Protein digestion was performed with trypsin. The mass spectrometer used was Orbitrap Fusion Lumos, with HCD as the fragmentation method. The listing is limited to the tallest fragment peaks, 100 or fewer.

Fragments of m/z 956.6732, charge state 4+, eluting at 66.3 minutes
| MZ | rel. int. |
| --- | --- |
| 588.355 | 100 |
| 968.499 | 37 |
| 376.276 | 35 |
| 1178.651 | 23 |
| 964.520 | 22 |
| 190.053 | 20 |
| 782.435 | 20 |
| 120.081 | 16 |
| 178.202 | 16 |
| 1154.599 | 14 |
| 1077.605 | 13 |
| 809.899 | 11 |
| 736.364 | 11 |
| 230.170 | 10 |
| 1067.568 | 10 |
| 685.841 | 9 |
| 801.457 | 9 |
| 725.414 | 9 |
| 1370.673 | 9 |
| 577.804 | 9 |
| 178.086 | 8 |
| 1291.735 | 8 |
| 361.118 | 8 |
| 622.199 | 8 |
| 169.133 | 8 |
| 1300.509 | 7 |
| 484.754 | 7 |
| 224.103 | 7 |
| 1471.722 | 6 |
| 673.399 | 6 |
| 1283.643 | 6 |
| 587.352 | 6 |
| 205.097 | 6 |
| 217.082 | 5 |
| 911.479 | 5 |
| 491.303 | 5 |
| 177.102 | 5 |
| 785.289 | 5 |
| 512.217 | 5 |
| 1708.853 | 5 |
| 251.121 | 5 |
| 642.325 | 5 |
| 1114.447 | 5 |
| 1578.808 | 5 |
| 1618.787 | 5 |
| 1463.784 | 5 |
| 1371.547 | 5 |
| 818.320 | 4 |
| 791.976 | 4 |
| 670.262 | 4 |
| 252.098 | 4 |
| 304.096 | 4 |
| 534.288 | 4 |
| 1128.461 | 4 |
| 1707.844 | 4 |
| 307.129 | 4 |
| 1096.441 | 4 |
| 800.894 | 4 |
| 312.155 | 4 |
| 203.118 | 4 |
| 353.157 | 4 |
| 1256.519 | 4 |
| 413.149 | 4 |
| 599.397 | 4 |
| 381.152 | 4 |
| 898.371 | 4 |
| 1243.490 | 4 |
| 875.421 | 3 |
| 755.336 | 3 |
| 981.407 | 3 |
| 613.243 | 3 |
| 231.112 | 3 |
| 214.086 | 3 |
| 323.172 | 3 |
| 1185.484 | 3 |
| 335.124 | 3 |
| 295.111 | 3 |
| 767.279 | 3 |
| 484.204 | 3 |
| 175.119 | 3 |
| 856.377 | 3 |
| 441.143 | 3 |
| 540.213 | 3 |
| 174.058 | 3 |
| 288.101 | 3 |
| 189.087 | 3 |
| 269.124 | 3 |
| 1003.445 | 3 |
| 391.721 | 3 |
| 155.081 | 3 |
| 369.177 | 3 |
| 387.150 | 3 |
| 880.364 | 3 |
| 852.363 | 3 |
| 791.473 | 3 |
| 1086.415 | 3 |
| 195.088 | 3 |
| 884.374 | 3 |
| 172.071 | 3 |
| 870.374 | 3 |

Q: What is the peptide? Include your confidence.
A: [+42.0106]-M[+15.9949]NGPVDGLC[+57.0215]DHSLSEEGAFMFTSESVGEGHPDK[+229.1629] (0.99)

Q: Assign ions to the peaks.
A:
120.081,Imm-F
155.081,internal-GP
172.071,internal-NG
189.087,internal-TS
190.053,b1
195.088,internal-GH
217.082,internal-SE
230.170,tag ion
269.124,internal-NGP
304.096,b2
312.155,internal-PVD
361.118,b3
369.177,internal-GPVD
376.276,y1
381.152,internal-GEGH
387.150,internal-EEGA
391.721,y5^2+
441.143,b4-17
484.754,y7^2+
491.303,y2
534.288,y8^2+
540.213,b5-17
577.804,y9^2+
588.355,y3
642.325,y10^2+
685.841,y11^2+
725.414,y4
736.364,y12^2+
782.435,y5
800.894,y13-18^2+
809.899,y13^2+
875.421,y14^2+
911.479,y6
968.499,y7
1067.568,y8
1154.599,y9
1283.643,y10
1370.673,y11
1471.722,y12
1618.787,y13

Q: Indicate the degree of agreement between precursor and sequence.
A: We calculate m/z 956.6735, so the error is -0.4 ppm.